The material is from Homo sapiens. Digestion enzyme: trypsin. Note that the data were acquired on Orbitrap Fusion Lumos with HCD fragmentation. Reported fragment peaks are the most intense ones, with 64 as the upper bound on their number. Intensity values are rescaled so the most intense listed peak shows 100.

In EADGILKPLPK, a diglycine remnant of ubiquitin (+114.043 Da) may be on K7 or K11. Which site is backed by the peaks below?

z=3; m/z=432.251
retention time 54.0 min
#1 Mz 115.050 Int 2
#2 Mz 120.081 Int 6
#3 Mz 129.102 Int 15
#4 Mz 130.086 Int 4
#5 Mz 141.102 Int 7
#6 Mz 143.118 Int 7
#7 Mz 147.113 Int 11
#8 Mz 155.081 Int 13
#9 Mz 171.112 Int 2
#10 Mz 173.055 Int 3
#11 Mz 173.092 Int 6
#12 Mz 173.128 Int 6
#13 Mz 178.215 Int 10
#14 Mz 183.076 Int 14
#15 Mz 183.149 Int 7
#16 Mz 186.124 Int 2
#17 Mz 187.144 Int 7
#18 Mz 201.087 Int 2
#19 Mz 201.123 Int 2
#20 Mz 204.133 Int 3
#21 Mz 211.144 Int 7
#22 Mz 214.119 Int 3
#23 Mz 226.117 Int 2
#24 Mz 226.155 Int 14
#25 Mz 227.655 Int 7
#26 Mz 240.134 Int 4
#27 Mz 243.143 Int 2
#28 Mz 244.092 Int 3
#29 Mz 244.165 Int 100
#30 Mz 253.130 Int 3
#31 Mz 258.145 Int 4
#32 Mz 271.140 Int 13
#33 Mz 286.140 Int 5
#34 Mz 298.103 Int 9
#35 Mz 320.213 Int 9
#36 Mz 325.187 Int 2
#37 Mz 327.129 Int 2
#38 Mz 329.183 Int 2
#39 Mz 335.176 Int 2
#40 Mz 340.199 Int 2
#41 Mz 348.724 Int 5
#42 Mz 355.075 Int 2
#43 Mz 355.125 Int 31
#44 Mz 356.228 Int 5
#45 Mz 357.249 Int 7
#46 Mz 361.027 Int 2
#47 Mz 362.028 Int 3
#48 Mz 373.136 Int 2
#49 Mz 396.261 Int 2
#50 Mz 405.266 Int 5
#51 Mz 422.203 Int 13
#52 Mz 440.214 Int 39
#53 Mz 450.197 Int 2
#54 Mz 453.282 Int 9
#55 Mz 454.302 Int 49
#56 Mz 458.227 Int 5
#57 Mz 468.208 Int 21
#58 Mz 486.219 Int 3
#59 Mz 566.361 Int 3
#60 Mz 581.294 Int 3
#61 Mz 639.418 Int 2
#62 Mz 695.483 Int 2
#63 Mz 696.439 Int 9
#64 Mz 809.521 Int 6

The observation of y1+ at 147.113, y2+ at 244.165 and y4+ at 454.302 is consistent with K7 and inconsistent with K11. Localized to K7: EADGILK[+114.0429]PLPK.

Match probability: 0.99
Labelled peaks: 129.102 [y1-H2O+], 130.086 [y1-NH3+], 143.118 [GI-CO internal], 147.113 [y1+], 171.112 [GI internal], 173.055 [DG internal], 173.092 [a2+], 183.076 [b2-H2O+], 183.149 [PL-CO internal], 201.087 [b2+], 211.144 [PL internal], 226.155 [y2-H2O+], 227.655 [y4++], 244.092 [ADG internal], 244.165 [y2+], 286.140 [DGI internal], 298.103 [b3-H2O+], 340.199 [K[+114.0429]P internal], 348.724 [y5++], 355.125 [b4-H2O+], 356.228 [LK[+114.0429] internal], 357.249 [y3+], 373.136 [b4+], 405.266 [y6++], 453.282 [LK[+114.0429]P internal], 454.302 [y4+], 458.227 [a5+], 468.208 [b5-H2O+], 486.219 [b5+], 581.294 [b6-H2O+], 696.439 [y5+], 809.521 [y6+]